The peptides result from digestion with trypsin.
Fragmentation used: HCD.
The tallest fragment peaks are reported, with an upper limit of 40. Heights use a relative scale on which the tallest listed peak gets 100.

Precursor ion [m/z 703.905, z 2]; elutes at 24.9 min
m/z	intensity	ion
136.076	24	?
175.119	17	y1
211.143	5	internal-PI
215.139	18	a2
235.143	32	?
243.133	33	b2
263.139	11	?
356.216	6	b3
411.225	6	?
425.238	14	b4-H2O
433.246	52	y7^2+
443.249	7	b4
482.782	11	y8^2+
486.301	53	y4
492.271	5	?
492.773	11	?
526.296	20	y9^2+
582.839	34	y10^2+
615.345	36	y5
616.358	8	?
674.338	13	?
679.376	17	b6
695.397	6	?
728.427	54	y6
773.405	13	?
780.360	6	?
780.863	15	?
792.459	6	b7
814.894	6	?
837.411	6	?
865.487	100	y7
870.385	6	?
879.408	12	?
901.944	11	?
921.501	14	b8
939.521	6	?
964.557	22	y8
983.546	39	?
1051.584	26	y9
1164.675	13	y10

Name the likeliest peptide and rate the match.
LELSVHLQ(+0.98)PITR
Confidence: very strong

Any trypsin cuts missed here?
Missed cleavages: none.

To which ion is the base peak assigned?
The signal at m/z 865.487 is annotated y7: the last 7 residues (HLQPITR), charge 1+.

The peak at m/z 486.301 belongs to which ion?
The ion observed at m/z 486.301 is y4. It represents the last 4 residues (PITR), charge 1+.